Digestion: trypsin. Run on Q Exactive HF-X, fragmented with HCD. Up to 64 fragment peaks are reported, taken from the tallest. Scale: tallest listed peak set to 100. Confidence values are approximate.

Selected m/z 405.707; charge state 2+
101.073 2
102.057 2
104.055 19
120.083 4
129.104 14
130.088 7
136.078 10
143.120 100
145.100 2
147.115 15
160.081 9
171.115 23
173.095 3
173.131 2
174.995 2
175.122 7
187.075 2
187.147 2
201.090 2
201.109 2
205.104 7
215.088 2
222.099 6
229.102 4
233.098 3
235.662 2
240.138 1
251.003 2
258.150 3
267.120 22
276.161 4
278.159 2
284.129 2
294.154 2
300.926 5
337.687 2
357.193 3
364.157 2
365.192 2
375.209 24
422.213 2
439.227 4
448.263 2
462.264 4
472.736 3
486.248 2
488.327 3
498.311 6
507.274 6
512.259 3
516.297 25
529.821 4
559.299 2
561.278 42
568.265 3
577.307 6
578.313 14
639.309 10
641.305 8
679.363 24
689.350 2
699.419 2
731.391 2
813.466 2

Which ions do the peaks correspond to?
[(175.12, "y1 +R"), (507.27, "y4 +GFQ"), (578.31, "y5 +A"), (679.36, "y6 +T"), (233.10, "b2 +MT"), (215.09, "b2-H2O"), (205.10, "a2"), (101.07, "imm(Q)"), (104.06, "imm(M)"), (120.08, "imm(F)")]

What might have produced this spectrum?
MTAGFQR 98%

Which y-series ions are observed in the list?
y1, y4, y5 and y6.